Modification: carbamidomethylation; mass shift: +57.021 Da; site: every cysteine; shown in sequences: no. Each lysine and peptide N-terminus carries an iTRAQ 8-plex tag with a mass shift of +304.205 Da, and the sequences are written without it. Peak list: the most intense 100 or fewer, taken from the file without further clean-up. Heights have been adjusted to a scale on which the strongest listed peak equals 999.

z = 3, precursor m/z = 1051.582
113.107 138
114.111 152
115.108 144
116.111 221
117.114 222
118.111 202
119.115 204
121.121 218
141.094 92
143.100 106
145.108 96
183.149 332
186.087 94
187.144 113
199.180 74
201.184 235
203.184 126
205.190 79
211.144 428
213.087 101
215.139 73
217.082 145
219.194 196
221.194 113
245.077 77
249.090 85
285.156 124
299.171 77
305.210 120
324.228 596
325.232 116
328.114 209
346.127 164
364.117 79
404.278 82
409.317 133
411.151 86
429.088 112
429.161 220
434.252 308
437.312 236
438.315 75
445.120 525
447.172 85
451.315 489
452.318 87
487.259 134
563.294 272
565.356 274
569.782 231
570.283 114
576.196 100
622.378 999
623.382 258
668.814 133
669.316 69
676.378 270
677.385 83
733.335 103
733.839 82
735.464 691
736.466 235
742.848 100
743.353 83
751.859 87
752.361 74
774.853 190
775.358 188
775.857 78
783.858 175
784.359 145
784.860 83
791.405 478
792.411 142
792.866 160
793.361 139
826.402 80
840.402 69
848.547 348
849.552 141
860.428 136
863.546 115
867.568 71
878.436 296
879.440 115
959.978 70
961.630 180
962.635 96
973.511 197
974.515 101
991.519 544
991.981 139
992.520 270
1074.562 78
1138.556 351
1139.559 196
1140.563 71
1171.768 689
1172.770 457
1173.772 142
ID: EELDSLM[+15.9949]TDETIANVPILILGNK (99%)
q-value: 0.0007; Protein match: Small COPII coat GTPase SAR1B (Sar1b, Q5HZY2); Location: 113-135; Residues the ladder does not order: T8-V15, P16-I17
Peaks accounted for:
* 113.11 = reporter
* 114.11 = reporter
* 115.11 = reporter
* 116.11 = reporter
* 117.11 = reporter
* 118.11 = reporter
* 119.12 = reporter
* 121.12 = reporter
* 183.15 = internal PI-CO
* 186.09 = internal AN
* 187.14 = internal TI-CO
* 211.14 = internal PI
* 215.14 = internal TI
* 217.08 = internal TD
* 245.08 = internal DE
* 249.09 = internal M[+15.9949]T
* 285.16 = internal ANV
* 299.17 = internal IAN
* 305.21 = intact tag
* 324.23 = internal PIL
* 325.23 = internal PIL isotope
* 328.11 = internal TDE-H2O
* 346.13 = internal TDE
* 364.12 = internal M[+15.9949]TD
* 434.25 = b1
* 437.31 = internal PILI
* 438.32 = internal PILI isotope
* 447.17 = internal TDET
* 451.32 = y1
* 452.32 = y1 isotope
* 563.29 = b2
* 565.36 = y2
* 622.38 = y3
* 623.38 = y3 isotope
* 676.38 = b3
* 677.39 = b3 isotope
* 735.46 = y4
* 736.47 = y4 isotope
* 791.41 = b4
* 792.41 = b4 isotope
* 848.55 = y5
* 849.55 = y5 isotope
* 860.43 = b5-H2O
* 878.44 = b5
* 879.44 = b5 isotope
* 961.63 = y6
* 962.64 = y6 isotope
* 973.51 = b6-H2O
* 974.52 = b6-H2O isotope
* 991.52 = b6
* 992.52 = b6 isotope
* 1074.56 = b7-CH4SO
* 1138.56 = b7
* 1139.56 = b7 isotope
* 1140.56 = b7 2nd isotope
* 1171.77 = y8
* 1172.77 = y8 isotope
* 1173.77 = y8 2nd isotope

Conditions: Sample: Rattus rattus. Sample conditions: material: INS-1E insulinoma cells; strain: INS-1E. Proteolysis: trypsin. For these measurements the instrument was LTQ Orbitrap Velos and fragmentation was done by HCD.